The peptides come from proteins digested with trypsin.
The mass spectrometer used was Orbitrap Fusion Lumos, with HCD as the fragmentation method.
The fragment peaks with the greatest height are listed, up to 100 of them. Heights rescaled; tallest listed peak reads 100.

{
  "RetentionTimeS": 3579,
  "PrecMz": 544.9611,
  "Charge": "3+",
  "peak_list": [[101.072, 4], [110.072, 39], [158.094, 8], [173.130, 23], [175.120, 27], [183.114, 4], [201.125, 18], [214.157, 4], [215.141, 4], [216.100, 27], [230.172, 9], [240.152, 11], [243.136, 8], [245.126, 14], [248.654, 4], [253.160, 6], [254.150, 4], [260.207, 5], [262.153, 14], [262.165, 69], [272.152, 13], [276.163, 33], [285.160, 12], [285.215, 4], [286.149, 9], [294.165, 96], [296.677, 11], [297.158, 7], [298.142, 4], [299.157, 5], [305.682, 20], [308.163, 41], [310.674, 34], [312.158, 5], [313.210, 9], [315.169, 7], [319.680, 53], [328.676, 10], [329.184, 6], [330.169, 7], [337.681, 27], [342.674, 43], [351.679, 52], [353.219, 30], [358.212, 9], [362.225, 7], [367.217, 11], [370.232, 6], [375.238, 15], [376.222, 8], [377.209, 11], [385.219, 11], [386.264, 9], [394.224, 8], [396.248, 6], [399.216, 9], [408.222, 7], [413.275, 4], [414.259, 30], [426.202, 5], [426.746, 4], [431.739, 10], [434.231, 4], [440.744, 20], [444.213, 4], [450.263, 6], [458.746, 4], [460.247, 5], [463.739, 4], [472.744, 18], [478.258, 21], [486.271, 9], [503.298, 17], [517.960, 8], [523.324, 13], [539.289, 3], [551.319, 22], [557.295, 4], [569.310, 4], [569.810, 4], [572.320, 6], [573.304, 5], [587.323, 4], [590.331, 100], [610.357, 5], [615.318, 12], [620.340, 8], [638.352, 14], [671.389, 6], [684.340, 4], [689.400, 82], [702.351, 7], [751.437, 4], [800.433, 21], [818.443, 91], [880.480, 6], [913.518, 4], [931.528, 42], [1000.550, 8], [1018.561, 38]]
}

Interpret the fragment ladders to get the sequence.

A neutral mass of 1631.861 Da follows from the precursor at m/z 544.9611 with charge 3+.

y ions, from the C-terminus, starting at water plus a proton (19.018):
y1 175.120: +156.102 = R
y2 262.153: +87.033 = S
y3 375.238: +113.085 = L/I
y4 503.298: +128.060 = Q
y5 590.331: +87.033 = S
y6 689.400: +99.069 = V
y7 818.443: +129.043 = E
y8 931.528: +113.085 = L/I
y9 1018.561: +87.033 = S
Subtract the last y ion from the whole peptide (MH+): 614.31 = an unread stretch

b series, read from the N-terminus, beginning at a proton (1.007):
b1 377.209: +376.202 = M(+15.99) with the terminal +229.16
b2 478.258: +101.049 = T
b3 615.318: +137.060 = H
b4 702.351: +87.033 = S

[+229.1629]-M[+15.9949]THSLEVSQISR matches; calculated mass 1631.850 Da. Telling L from I takes more than these masses.

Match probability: 99%
Fragment ions:
y5 590.331
y7 818.443
y6 689.400
b4(2+) 351.679
b4-H2O(2+) 342.674
y8 931.528
b3(2+) 308.163
imm H 110.072
y9 1018.561
b2-CH4SO 414.259
int. SQ 216.100
y1 175.120
int. SL-CO 173.130
b3-CH4SO 551.319
b2 478.258
y7-H2O 800.433
b6(2+) 472.744
int. SL 201.125
y4 503.298
y3 375.238
b4-CH4SO 638.352
y2 262.153
y2-NH3 245.126
b3 615.318
b1 377.209
b5-H2O(2+) 399.216
intact tag 230.172
y3-NH3 358.212
y4-NH3 486.271
int. LE 243.136
y1-NH3 158.094
y9-H2O 1000.550
b5(2+) 408.222
int. VSQ 315.169
int. SLE 330.169
b4 702.351
int. VSQ-H2O 297.158
y6-H2O 671.389
b6-CH4SO 880.480
y5-H2O 572.320
a2 450.263
int. SQI 329.184
y5-NH3 573.304
b2-H2O 460.247
b3-H2O(2+) 299.157
int. SLE-H2O 312.158
y10-H2O(2+) 13C 569.810
y10-H2O(2+) 569.310
int. SL-H2O 183.114
y8-H2O 913.518
b6-H2O(2+) 463.739
a3 587.323
b4-H2O 684.340
int. LE-CO 215.141
b5-CH4SO 751.437
int. EVSQ 444.213
imm Q 101.072
precursor-NH3(3+) 539.289